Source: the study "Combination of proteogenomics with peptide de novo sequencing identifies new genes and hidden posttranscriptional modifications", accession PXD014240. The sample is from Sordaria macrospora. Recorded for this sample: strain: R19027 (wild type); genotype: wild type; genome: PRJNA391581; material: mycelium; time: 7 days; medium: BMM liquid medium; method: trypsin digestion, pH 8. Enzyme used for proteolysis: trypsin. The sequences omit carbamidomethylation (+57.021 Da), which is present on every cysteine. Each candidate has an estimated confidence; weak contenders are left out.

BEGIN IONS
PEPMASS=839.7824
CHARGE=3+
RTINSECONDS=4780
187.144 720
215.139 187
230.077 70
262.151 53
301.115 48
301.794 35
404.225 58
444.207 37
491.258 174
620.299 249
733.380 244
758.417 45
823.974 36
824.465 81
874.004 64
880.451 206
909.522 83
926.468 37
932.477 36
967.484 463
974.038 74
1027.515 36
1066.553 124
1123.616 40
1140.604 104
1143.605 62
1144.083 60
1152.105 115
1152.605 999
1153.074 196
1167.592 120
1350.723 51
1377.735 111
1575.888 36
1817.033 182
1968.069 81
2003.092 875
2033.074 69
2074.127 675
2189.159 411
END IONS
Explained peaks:
- y4, 404.225
- y5, 491.258
- y6, 620.299
- y7, 733.380
- y8, 880.451
- y9, 967.484
- y10, 1066.553
- y11, 1167.592
- y13, 1377.735
- y17, 1817.033
- y19, 2003.092
- y20, 2074.127
- y21, 2189.159
- y22(2+), 1152.105
- b2, 215.139
- b4, 444.207
- b10, 1027.515
- b11, 1140.604
- a2, 187.144
- internal ND, 230.077
- internal NDA, 301.115
Candidate: TINDAGEAVRLPITVSFLESGTAR - very strong, 99%
Cleavages seen: 15 of 23; Precursor neutral mass: 2516.325 Da; Order not shown by the fragments: T1-I2, G6-E7, A8-R10, P12-I13, G21-R24